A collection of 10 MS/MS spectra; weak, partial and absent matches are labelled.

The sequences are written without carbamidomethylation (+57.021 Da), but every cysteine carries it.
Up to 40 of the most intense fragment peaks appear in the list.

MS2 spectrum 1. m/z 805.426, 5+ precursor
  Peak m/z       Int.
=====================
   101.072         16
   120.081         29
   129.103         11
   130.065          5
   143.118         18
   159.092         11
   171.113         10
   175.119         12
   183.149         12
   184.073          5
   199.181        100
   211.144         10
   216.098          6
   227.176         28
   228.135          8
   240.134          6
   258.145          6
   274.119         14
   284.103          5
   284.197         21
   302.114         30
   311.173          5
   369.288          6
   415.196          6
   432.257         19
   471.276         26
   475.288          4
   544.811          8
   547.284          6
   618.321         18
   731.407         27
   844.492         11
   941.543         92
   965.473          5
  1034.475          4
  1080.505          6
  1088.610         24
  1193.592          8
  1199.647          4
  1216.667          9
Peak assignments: y1 at 175.119; y3 at 432.257; y4 at 547.284; y5 at 618.321; y6 at 731.407; y7 at 844.492; y8 at 941.543; y8(2+) at 471.276; y9 at 1088.610; y9(2+) at 544.811; y10 at 1216.667; b2 at 227.176; b3 at 284.197; y10-NH3 at 1199.647; a2 at 199.181; IG-CO internal at 143.118; IG internal at 171.113; PI-CO internal at 183.149; PI internal at 211.144; NT internal at 216.098; IN internal at 228.135; KE-H2O internal at 240.134; KE internal at 258.145; imm. Q at 101.072; imm. F at 120.081; imm. W at 159.092
Proposed sequence: LIGLSANTLGSHEGWINDIKDVTGSQVQFPIIADKER as its M+1 isotope, medium; LIGLSAN(deam)TLGSHEGWINDIKDVTGSQVQFPIIADKER, very low; LIGLSANTLGSHEGWIN(deam)DIKDVTGSQVQFPIIADKER, very low
The extra dalton could be deamidation or an isotope peak.

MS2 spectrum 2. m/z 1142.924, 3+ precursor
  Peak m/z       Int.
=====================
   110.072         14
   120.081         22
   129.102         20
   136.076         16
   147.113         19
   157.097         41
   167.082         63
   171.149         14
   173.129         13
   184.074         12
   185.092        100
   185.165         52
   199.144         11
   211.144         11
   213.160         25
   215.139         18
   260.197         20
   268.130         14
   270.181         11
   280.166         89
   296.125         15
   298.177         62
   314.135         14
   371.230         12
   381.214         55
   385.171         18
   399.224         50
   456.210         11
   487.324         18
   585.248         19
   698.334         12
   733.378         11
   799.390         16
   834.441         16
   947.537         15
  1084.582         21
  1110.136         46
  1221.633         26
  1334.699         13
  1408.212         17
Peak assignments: y1 at 147.113; y2 at 260.197; y4 at 487.324; y7 at 834.441; y9 at 1084.582; y10 at 1221.633; y25(2+) at 1408.212; b2 at 213.160; y1-H2O at 129.102; a2 at 185.165; PSI-H2O internal at 280.166; PSE-H2O internal at 296.125; PSI internal at 298.177; PSE internal at 314.135; PSEA internal at 385.171; PSIT internal at 399.224; PSEAA internal at 456.210; PSEAAE internal at 585.248; imm. H at 110.072; imm. F at 120.081; imm. Y at 136.076
Proposed sequence: LVPSITPSEAAELTFYGSEVIHHLTMDQVIK as its M+1 isotope, fairly high
Modified residues: none
Order taken from the database: L1-V2, P3-T6, P7-I21, H23-L24, T25-D27, Q28-V29

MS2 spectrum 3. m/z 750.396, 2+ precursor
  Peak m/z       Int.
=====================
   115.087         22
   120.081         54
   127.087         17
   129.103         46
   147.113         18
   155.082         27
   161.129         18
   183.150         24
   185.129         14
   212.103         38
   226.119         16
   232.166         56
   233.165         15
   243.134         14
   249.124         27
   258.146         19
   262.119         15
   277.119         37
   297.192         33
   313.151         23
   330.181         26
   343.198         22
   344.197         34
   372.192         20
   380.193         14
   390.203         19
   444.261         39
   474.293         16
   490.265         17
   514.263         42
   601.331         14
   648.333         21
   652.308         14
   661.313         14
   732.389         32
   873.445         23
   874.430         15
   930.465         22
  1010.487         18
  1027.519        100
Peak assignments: y1 at 147.113; y4 at 490.265; y6 at 648.333; y8 at 873.445; y9 at 930.465; y10 at 1027.519; y10(2+) at 514.263; b3 at 262.119; y1-H2O at 129.103; y10-NH3 at 1010.487; GGP internal at 212.103; PQS internal at 313.151; PGPQ internal at 380.193; imm. F at 120.081
Proposed sequence: FGGPLPGPQSANQTK as its M+1 isotope, fairly high
Modified residues: none
Order taken from the database: F1-G3, P4-L5, P8-Q9, S10-A11, N12-T14

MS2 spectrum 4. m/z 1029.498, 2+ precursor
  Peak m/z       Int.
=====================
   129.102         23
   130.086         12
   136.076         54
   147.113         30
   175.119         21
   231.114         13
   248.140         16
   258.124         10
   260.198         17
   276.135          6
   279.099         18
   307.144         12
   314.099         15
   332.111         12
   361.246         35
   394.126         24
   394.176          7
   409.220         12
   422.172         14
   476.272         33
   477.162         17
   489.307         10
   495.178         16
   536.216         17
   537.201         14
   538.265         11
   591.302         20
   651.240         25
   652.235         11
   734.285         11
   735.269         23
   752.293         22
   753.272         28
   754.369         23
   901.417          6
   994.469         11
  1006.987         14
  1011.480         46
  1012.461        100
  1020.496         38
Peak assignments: y1 at 175.119; y3 at 409.220; y4 at 538.265; precursor-NH3(2+) at 1020.496; imm. Y at 136.076
Proposed sequence: RLTFSQNNATVGTEEYAR as its M+1 isotope, very low; RLTFSQ(deam)NNATVGTEEYAR, very low; RLTFSQN(deam)NATVGTEEYAR, very low; RLTFSQNN(deam)ATVGTEEYAR, very low
The extra dalton could be deamidation or an isotope peak.

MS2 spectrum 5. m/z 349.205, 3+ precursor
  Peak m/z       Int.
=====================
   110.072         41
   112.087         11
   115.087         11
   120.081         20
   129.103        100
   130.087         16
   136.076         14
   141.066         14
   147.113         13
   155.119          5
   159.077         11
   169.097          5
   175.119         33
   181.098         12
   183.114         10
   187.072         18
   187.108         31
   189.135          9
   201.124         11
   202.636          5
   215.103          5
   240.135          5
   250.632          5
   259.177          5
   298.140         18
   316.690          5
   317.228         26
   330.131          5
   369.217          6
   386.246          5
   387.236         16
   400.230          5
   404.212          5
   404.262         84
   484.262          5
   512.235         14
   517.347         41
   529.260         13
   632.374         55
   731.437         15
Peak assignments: y1 at 175.119; y2 at 317.228; y3 at 404.262; y3(2+) at 202.636; y4 at 517.347; y4(2+) at 259.177; y5 at 632.374; y5(2+) at 316.690; y6 at 731.437; b5 at 529.260; y3-H2O at 386.246; y3-NH3 at 387.236; b2-NH3 at 183.114; b3-NH3 at 298.140; b5-NH3 at 512.235; AD-CO internal at 159.077; AD internal at 187.072; DV-CO internal at 187.108; LS internal at 201.124; DV internal at 215.103; DVD internal at 330.131; imm. R-NH3 at 112.087
Proposed sequence: KADVDLSK(me)R, medium; KADVDLSKR(me), very low
These differ only in where the modification sits.

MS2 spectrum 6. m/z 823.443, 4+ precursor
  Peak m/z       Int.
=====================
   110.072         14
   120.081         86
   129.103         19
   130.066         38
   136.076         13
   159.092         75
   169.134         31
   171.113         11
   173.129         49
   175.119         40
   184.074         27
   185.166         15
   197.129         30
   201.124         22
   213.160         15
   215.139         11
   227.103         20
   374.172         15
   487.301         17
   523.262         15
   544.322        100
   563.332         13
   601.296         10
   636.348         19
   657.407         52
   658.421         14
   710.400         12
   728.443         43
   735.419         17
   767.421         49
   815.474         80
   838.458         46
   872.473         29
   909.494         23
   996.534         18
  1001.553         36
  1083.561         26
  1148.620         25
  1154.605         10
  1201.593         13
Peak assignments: y1 at 175.119; y4 at 487.301; y5 at 544.322; y6 at 657.407; y7 at 728.443; y8 at 815.474; y9 at 1001.553; y10 at 1148.620; b2 at 201.124; b5 at 523.262; b6 at 636.348; b7 at 735.419; b8 at 872.473; b10 at 1083.561; b14-NH3(2+) at 767.421; a2 at 173.129; PV-CO internal at 169.134; VA internal at 171.113; IV-CO internal at 185.166; PV internal at 197.129; IV internal at 213.160; PE internal at 227.103; PEF internal at 374.172; imm. H at 110.072; imm. F at 120.081; imm. W at 159.092
Proposed sequence: TVANHIVHPNLKPEFFTPVFWSALGAQLR as its M+1 isotope, medium; TVANHIVHPN(deam)LKPEFFTPVFWSALGAQLR, very low
The extra dalton could be deamidation or an isotope peak.

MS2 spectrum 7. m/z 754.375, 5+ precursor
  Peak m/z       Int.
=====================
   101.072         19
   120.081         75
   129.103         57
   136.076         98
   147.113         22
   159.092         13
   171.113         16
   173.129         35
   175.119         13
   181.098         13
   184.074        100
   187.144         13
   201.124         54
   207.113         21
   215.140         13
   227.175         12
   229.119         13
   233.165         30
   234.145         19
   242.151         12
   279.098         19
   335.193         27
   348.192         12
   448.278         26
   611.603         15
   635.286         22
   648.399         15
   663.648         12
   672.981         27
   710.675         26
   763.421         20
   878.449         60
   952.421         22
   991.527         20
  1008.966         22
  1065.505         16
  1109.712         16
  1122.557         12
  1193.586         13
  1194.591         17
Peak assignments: y1 at 147.113; y2 at 234.145; y3 at 335.193; y4 at 448.278; y6 at 648.399; y7 at 763.421; y8 at 878.449; y9 at 991.527; b16(3+) at 611.603; b17(2+) at 952.421; b17(3+) at 635.286; b18(2+) at 1008.966; b18(3+) at 672.981; b19(2+) at 1065.505; b19(3+) at 710.675; y1-H2O at 129.103; a2 at 207.113; TV-CO internal at 173.129; LT-CO internal at 187.144; TV internal at 201.124; LT internal at 215.140; II internal at 227.175; DL internal at 229.119; QL internal at 242.151; YD internal at 279.098; imm. Q at 101.072; imm. Y at 136.076
Proposed sequence: AYKDTYQLMSGDNHAHAIILAAYDLLDDTVLTSK as its M+1 isotope, low

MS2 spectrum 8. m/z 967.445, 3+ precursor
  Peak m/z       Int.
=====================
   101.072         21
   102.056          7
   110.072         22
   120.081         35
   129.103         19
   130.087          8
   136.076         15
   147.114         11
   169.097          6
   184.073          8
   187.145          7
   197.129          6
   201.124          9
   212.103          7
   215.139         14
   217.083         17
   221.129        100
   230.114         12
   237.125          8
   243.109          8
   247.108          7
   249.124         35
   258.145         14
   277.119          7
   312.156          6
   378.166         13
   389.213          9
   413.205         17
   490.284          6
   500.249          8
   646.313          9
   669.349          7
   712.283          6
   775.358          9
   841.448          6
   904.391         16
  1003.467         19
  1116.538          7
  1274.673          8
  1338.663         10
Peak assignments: y1 at 147.114; y3 at 389.213; y5 at 646.313; y6 at 775.358; y7 at 904.391; y8 at 1003.467; y9 at 1116.538; b2 at 249.124; b3 at 378.166; y1-H2O at 129.103; y1-NH3 at 130.087; y2-NH3 at 258.145; y4-NH3 at 500.249; b12-NH3(2+) at 712.283; a2 at 221.129; LT-CO internal at 187.145; LT-H2O internal at 197.129; SL internal at 201.124; TQ-H2O internal at 212.103; LT internal at 215.139; TQ internal at 230.114; QN internal at 243.109; FE internal at 277.119; imm. Q at 101.072; imm. E at 102.056; imm. H at 110.072; imm. F at 120.081; imm. Y at 136.076
Proposed sequence: TFEADYKDMHDSLTQLVEEEQNQK as its M+2 isotope, fairly high
Modified residues: none
Order taken from the database: T1-F2, A4-Q15, E20-Q21, N22-Q23

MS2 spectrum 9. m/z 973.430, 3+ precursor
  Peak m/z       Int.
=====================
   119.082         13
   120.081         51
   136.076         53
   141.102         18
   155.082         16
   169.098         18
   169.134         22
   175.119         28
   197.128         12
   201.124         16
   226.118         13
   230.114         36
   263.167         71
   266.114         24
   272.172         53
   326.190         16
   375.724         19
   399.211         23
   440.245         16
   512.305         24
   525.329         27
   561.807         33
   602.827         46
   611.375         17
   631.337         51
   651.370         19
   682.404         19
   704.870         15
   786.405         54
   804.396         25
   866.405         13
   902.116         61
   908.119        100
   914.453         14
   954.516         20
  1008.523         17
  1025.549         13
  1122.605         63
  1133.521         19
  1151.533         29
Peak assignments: y1 at 175.119; y20-H2O(2+) at 1151.533; b3-H2O at 266.114
Proposed sequence: EPGADEHEPS(ph)MVAGHEHTSPLVARER, very low; NKSEVIEAM(ox)DY(ph)FEIGDAYNIEQNK as its M+2 isotope, very low
Different peptides fit this precursor.

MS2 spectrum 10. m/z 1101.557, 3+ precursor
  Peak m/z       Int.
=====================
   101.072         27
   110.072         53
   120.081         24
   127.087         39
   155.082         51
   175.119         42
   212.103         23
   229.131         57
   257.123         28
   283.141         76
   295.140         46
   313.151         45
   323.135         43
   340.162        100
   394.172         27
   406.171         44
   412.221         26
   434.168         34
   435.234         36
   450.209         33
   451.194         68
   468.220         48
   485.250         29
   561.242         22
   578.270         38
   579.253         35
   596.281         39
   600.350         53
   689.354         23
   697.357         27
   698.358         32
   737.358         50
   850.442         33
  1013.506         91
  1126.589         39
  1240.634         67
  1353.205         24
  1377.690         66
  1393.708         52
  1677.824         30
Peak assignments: y1 at 175.119; y3 at 435.234; y6 at 737.358; y7 at 850.442; y8 at 1013.506; y9 at 1126.589; y10 at 1240.634; y11 at 1377.690; y11(2+) at 689.354; y14 at 1677.824; y24(2+) at 1353.205; b2 at 155.082; b3 at 212.103; b4 at 340.162; b5 at 468.220; b6 at 596.281; b4-NH3 at 323.135; b5-H2O at 450.209; b5-NH3 at 451.194; b6-H2O at 578.270; b6-NH3 at 579.253; a2 at 127.087; QQ-CO internal at 229.131; QQ internal at 257.123; PGQ internal at 283.141; QPS-H2O internal at 295.140; QPS internal at 313.151; PSQV internal at 412.221; imm. Q at 101.072; imm. H at 110.072
Proposed sequence: GPGQQQPSQVSTTTLLNSVHNIYLSSQPYR as its M+2 isotope, fairly high
Modified residues: none
Order taken from the database: G1-P2, P7-L16, N17-V19, S25-Q27, P28-Y29

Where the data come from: Biological source: Neurospora crassa. The proteins had been digested by trypsin. Data were collected on Q Exactive.